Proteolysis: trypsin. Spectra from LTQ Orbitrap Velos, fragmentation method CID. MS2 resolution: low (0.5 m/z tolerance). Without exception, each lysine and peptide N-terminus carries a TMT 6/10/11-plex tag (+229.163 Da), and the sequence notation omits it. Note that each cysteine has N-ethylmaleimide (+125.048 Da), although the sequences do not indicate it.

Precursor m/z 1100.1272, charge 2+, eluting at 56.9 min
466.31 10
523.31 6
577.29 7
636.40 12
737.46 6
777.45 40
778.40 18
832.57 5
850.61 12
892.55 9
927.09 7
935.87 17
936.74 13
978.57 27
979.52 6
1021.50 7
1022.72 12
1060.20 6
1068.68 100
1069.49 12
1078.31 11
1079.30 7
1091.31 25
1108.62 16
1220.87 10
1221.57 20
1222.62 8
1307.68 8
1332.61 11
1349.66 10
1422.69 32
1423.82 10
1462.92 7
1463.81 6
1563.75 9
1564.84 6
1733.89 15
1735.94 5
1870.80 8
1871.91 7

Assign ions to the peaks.
y3 577.29, y5 777.45, y6 892.55, y7 1021.50, y8 1108.62, y9 1221.57, y10 1349.66, y11 1462.92, y12 1563.75, y14 1733.89, y15 1870.80, y15++ 935.87, b2 466.31, b3 523.31, b4 636.40, b5 737.46, b6 850.61, b7 978.57, b10 1307.68, b11 1422.69, y10-NH3 1332.61, y15-H2O++ 927.09, b6-H2O 832.57, precursor-H2O++ 1091.31, y5 M+1 778.40, b7 M+1 979.52, y9 M+1 1222.62, b11 M+1 1423.82, y11 M+1 1463.81, y12 M+1 1564.84, y15 M+1 1871.91

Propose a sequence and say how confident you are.
VHGLTLQISEDSLSNK [99%]